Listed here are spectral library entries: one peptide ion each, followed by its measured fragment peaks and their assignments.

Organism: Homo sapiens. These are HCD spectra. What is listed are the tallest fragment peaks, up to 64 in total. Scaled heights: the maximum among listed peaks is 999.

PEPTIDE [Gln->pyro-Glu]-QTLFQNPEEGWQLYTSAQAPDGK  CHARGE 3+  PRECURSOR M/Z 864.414
120.082|807 [immonium F]; 130.066|65; 136.077|216 [immonium Y]; 159.093|216 [immonium W]; 204.136|272 [y2];
226.084|50; 227.105|97 [int PE]; 243.111|143 [int QN]; 244.111|72 [int GW]; 249.162|47;
276.136|327 [int FQ]; 280.167|75; 308.163|204 [y6++]; 319.163|66 [y3]; 326.174|200 [b3];
341.148|53 [int NPE]; 356.148|169 [int PEE]; 372.169|64 [int GWQ]; 373.153|153 [int EGW]; 389.221|55 [int LFQ];
390.179|157 [int FQN]; 398.207|96 [y4-H2O]; 413.170|129 [int PEEG]; 416.217|999 [y4]; 445.248|245 [a4];
469.244|48 [y5-H2O]; 470.193|65 [int NPEE]; 473.243|367 [b4]; 487.255|425 [y5]; 490.269|86 [int TLFQ];
527.214|49; 571.257|122; 597.299|50 [y6-H2O]; 598.290|116 [y6-NH3]; 599.248|114 [int PEEGW];
600.330|68; 601.306|123 [b5]; 615.314|162 [y6]; 670.325|60; 686.355|259 [y7];
698.325|130 [b6-NH3]; 713.297|62; 715.348|372 [b6]; 727.310|175 [int PEEGWQ]; 773.385|476 [y8];
812.402|59 [b7]; 840.393|149; 841.363|108; 856.430|46 [y9-H2O]; 857.414|45 [y9-NH3];
874.433|721 [y9]; 929.944|78 [y17-H2O++]; 938.947|243 [y17++]; 954.434|73; 969.415|46;
1003.464|60; 1019.480|65 [y10-H2O]; 1037.497|578 [y10]; 1132.574|53 [y11-H2O]; 1150.582|325 [y11];
1261.616|63 [y12-NH3]; 1278.653|123 [y12]; 1279.639|63; 1521.751|59 [y14]
P(correct): 99%

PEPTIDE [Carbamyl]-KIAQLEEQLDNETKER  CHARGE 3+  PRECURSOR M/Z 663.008
120.081|295; 129.102|999; 136.076|100; 147.113|151; 155.082|349;
172.109|136 [b1]; 173.129|157; 175.119|384 [y1]; 197.129|114; 197.165|133;
200.103|367 [int AQ]; 224.176|123; 240.171|187; 241.082|106; 242.150|110 [int QL];
246.181|293; 257.197|93 [a2]; 258.109|134 [int EQ]; 267.182|152 [b2-H2O]; 276.134|228;
285.192|238 [b2]; 289.155|657; 304.162|165 [y2]; 306.182|316; 311.208|127;
313.188|252 [int IAQ]; 351.203|180; 356.230|190 [b3]; 357.214|143; 369.140|111;
372.176|94 [int LEE]; 374.240|131; 388.698|181 [y6++]; 399.203|325; 417.213|693;
432.256|174 [y3]; 446.212|116 [y7++]; 467.261|108 [b4-NH3]; 516.282|135 [y4-NH3]; 533.305|487 [y4];
554.366|92; 558.269|137 [y9-NH3++]; 580.345|103 [b5-NH3]; 597.372|111 [b5]; 644.375|109;
709.389|99 [b6-NH3]; 752.369|175 [y12++]; 759.362|129 [y6-NH3]; 776.391|623 [y6]; 807.392|120 [y13-H2O++];
807.886|180 [y13-NH3++]; 838.435|123 [b7-NH3]; 851.916|183 [y14++]; 874.394|213 [y7-NH3]; 891.417|904 [y7];
966.489|120 [b8-NH3]; 987.479|117 [y8-NH3]; 1004.502|469 [y8]; 1115.544|124; 1132.559|233 [y9];
1244.582|102 [y10-NH3]; 1261.604|281 [y10]; 1390.649|223 [y11]; 1503.730|179 [y12]
P(correct): 99%

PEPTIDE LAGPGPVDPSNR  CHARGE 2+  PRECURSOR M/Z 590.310
110.072|30; 127.087|101 [int GP-CO]; 129.103|175; 136.077|21; 147.114|54;
155.082|154 [int GP]; 157.135|62 [a2]; 169.135|22 [int PV-CO]; 172.110|30; 175.120|52 [y1];
183.078|47; 185.130|59 [b2]; 197.129|28 [int PV]; 201.089|25; 212.104|56 [int GPG];
226.120|55 [int AGP]; 242.151|61 [b3]; 244.094|48; 244.131|50; 261.157|243;
283.142|57 [int AGPG]; 312.121|25; 312.156|25 [int PVD]; 314.172|20; 330.130|25;
337.153|53; 351.207|23 [int PGPV]; 355.164|22; 368.232|48; 372.191|66;
376.192|19 [y3]; 378.217|43 [b5-H2O]; 390.202|62; 392.702|233 [y7++]; 408.222|29;
421.213|99 [y8++]; 456.224|20 [y4-NH3]; 461.239|64; 466.234|104 [int PGPVD]; 469.741|524 [y9++];
473.249|999 [y4]; 480.734|62; 489.247|192 [y10-H2O++]; 498.251|407 [y10++]; 505.243|24;
523.259|63; 525.260|19 [y11-NH3++]; 533.772|25 [y11++]; 538.763|70; 555.245|29;
572.271|342; 581.303|91 [prec-H2O++]; 588.277|220 [y5]; 592.351|23 [b7]; 640.316|19;
687.348|73 [y6]; 689.381|21; 784.398|317 [y7]; 841.420|292 [y8]; 849.376|21;
938.475|101 [y9]; 995.497|112 [y10]; 1065.463|56; 1066.505|47
P(correct): 90%